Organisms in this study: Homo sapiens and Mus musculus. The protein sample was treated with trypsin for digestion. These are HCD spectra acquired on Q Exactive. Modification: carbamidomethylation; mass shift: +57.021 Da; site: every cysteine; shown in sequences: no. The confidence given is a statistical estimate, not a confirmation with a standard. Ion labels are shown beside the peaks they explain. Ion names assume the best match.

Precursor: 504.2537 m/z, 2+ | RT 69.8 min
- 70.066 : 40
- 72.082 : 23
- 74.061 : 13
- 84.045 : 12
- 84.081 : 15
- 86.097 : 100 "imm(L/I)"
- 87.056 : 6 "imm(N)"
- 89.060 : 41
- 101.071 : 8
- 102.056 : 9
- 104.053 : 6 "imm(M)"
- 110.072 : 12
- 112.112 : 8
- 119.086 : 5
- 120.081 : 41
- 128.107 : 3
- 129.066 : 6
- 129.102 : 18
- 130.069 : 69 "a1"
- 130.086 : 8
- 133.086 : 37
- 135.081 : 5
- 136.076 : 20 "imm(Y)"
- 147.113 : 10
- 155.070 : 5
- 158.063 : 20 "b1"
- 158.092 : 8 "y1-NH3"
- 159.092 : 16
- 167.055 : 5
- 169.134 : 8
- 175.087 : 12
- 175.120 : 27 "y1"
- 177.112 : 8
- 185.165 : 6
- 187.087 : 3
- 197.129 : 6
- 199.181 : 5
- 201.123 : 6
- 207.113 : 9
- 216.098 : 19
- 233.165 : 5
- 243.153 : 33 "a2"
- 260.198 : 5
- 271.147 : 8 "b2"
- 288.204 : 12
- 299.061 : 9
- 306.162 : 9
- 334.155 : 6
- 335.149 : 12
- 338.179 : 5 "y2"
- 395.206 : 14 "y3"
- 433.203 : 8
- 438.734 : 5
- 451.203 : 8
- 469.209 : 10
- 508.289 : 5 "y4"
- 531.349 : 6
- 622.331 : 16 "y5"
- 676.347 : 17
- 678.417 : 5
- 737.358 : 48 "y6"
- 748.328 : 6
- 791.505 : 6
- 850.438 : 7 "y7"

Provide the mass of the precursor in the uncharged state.
1006.493 Da, the result of (m/z minus 1.00728) times 2.

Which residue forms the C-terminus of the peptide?
That is arginine (R).

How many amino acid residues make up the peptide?
8 amino acid residues.

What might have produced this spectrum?
#1 [+26.0157]-MLDNLGYR: 0.85

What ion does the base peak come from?
That's imm(L/I) at m/z 86.097, in other words the immonium ion of leucine or isoleucine.